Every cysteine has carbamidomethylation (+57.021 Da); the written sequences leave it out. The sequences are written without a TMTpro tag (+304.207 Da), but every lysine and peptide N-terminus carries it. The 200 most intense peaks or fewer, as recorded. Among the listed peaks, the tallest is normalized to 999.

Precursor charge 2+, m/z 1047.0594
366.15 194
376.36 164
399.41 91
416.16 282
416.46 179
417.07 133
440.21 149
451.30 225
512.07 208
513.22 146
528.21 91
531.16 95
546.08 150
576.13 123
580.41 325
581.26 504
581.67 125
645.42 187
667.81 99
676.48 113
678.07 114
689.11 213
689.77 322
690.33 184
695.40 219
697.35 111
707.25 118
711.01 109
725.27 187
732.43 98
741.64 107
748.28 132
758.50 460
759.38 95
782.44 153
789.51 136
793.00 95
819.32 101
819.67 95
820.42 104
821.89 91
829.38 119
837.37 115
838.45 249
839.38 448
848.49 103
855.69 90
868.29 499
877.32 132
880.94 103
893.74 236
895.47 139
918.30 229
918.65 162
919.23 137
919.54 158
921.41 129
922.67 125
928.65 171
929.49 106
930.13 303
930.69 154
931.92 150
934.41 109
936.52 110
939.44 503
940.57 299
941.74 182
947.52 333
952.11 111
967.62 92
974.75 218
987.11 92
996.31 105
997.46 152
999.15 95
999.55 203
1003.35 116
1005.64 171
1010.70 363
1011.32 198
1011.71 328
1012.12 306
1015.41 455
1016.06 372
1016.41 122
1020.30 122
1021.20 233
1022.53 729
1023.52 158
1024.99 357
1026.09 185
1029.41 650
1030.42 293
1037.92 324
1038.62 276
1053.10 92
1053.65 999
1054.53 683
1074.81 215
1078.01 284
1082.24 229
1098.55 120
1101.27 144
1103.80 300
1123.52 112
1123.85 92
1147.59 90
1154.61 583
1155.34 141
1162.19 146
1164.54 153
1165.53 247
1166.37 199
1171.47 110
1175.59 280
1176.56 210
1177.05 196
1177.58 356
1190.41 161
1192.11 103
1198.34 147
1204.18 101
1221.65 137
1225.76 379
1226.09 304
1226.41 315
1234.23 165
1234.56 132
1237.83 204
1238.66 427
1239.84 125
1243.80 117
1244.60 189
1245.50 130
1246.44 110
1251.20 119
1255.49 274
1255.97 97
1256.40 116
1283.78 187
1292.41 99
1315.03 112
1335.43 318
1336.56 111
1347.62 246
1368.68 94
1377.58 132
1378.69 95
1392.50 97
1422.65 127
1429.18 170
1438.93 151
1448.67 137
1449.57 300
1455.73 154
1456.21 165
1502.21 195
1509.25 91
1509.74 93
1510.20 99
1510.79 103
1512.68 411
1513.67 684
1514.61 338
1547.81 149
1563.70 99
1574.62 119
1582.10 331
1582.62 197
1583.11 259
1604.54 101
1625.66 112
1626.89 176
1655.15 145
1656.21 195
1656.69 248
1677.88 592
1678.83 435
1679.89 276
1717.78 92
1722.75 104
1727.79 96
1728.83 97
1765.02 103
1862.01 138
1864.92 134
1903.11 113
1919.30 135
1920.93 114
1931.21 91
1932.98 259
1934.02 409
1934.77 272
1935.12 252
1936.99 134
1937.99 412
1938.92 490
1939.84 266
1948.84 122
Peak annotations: 451.30 -> y1, 580.41 -> y2, 695.40 -> y3, 1053.65 -> y6, 1154.61 -> y7, 1255.49 -> y8, 1368.68 -> y9, 1455.73 -> y10, 1512.68 -> y11, 581.26 -> b2, 725.27 -> b4, 838.45 -> b5, 939.44 -> b6, 1238.66 -> b9, 1513.67 -> b11, 837.37 -> y4-18, 707.25 -> b4-18, 820.42 -> b5-18, 1022.53 -> b7-18, 440.21 -> a1, 697.35 -> a4, 1037.92 -> prec-18(2+), 940.57 -> b6+i, 1023.52 -> b7-18+i, 1054.53 -> y6+i, 1239.84 -> b9+i, 1514.61 -> b11+i
Possible peptides:
  YLGSLTTPTCDEK: 0.99
Precursor error: +1.7 ppm
Order not fixed by the main ion series: Y1-L2, P8-T9

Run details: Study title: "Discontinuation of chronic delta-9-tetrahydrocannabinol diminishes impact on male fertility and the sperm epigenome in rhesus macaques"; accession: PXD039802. Sampled organism(s): Macaca mulatta. The protease here was trypsin. Run on Orbitrap Fusion. Fragment tolerance: 0.5 m/z.